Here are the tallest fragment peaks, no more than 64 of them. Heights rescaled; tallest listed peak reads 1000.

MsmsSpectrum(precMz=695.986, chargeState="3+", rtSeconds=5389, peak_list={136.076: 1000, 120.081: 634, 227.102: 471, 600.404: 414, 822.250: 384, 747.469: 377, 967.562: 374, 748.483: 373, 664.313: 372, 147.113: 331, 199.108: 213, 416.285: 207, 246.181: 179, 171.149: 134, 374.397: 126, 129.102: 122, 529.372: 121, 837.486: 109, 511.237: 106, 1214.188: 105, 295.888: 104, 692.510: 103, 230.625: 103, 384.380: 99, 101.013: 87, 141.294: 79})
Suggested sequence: SDNC[Carbamidomethyl]EDTPEAGYFAIAVVK - very likely, 90%
Elemental formula: C90H136N22O33S | Protein: Serotransferrin (TF, P02787) | Location: 434-452 | Protein's organism: Homo sapiens
Fragment assignments: y1 at 147.113, y2 at 246.181, y4 at 416.285, y5 at 529.372, y6 at 600.404, y7 at 747.469, y9 at 967.562, b7 at 822.250, y1-H2O at 129.102, int(TP) at 199.108, int(PE) at 227.102, Imm-F at 120.081, Imm-Y at 136.076

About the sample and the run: Source species: Homo sapiens. Conditions of this sample: material: cerebrospinal fluid; method: label-free nanoLC-MS/MS, Q Exactive DDA Top12. The technique used to fragment the peptides was HCD.